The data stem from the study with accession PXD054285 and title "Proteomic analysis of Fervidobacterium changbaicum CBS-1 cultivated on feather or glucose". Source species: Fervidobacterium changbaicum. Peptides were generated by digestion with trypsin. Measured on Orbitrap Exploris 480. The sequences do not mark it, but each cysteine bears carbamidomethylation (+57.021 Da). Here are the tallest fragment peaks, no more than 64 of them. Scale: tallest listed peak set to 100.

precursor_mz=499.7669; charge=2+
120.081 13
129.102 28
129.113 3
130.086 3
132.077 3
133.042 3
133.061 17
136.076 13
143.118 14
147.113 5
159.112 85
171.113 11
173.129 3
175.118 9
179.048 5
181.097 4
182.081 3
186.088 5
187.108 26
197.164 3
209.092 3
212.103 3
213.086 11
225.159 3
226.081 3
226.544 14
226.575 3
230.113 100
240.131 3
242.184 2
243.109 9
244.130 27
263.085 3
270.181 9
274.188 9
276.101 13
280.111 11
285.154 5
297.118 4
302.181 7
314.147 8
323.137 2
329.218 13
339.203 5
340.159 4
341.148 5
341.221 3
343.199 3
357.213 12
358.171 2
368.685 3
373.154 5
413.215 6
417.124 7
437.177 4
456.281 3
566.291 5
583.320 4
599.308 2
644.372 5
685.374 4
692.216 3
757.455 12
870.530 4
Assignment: SVGIVANQPN
Confidence: 0.99
Not ruled out: nothing close
Monoisotopic mass: 997.5193 Da; Share of listed intensity explained: 61%; Bond coverage: 7 of 9; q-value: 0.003; Source protein: Methylmalonyl-CoA carboxyltransferase (CBS1_05640, A0AAE5XBQ1); Location: 318-327; Species: Fervidobacterium changbaicum; Peptide ends: one end was not made by the enzyme; Order not fixed by the main ion series: S1-V2, A6-N7
Explained peaks:
y1	133.061
y2	230.113
y3	358.171
b2	187.108
b3	244.130
b4	357.213
b5	456.281
y2-18	212.103
y2-17	213.086
y3-18	340.159
y3-17	341.148
b4-18	339.203
a2	159.112
a4	329.218
internal GI-28	143.118
internal GI	171.113
internal AN	186.088
internal NQ	243.109
internal VGI	270.181
internal VAN	285.154
internal ANQ	314.147
internal GIVA	341.221
internal VANQ	413.215